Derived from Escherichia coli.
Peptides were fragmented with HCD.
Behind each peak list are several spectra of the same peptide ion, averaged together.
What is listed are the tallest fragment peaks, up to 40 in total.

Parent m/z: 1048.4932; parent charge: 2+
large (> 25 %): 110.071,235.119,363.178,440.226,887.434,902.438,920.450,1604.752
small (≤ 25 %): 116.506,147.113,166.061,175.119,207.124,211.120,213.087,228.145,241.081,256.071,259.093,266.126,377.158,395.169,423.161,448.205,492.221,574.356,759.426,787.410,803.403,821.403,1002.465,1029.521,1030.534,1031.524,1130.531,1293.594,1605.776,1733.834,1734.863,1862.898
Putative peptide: PHQEPTLYGAN[Deamidated]GQTSTTHR
Confidence: good, 90%
Alternatives: nothing close
Calculated monoisotopic mass: 2094.9719 Da; Bond coverage: 8 of 18; Protein: Flagella synthesis protein FlgN (flgN, P43533); Residues whose order the peaks leave open: P1-H2, P5-L7, G9-A10, G12-H18
Marked peaks:
175.119: y1 +R
887.434: y8
1002.465: y9 +N[Deamidated]
1130.531: y11 +GA
1293.594: y12 +Y
1604.752: y15 +PTL
1733.834: y16 +E
235.119: b2 +PH
363.178: b3 +Q
492.221: b4 +E
803.403: b7 +PTL
207.124: a2
377.158: int. HQE-H2O
395.169: int. HQE
110.071: imm(H)
1605.776: y15 13C
1734.863: y16 13C